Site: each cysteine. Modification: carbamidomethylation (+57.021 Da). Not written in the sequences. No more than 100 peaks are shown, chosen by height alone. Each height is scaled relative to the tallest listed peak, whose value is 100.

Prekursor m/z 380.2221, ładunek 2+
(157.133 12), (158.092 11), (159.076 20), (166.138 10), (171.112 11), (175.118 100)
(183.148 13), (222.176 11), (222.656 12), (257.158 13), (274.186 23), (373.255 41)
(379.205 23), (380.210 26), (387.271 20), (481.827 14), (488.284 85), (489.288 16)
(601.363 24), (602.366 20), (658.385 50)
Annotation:
| m/z | ion |
|---|---|
| 158.09 | y1-17 |
| 159.08 | b2 |
| 171.11 | int. GI |
| 175.12 | y1 |
| 257.16 | y2-17 |
| 274.19 | y2 |
| 373.26 | y3 |
| 488.28 | y4 |
| 489.29 | y4 13C |
| 601.36 | y5 |
| 602.37 | y5 13C |
| 658.39 | y6 |
Rank 1: TGIDVVR
Estimated confidence: 0.80
Could also be: TGLDVVR [0.20]
Leucine and isoleucine cannot be told apart here.
Neutral mass: 758.430 Da

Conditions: This sample is of Pseudomonas aeruginosa PAO1 origin. Conditions of this sample: material: cells; medium: M9 minimal medium; time: 16 h (mid-log phase). For digestion, trypsin was used. Acquisition instrument: Q Exactive.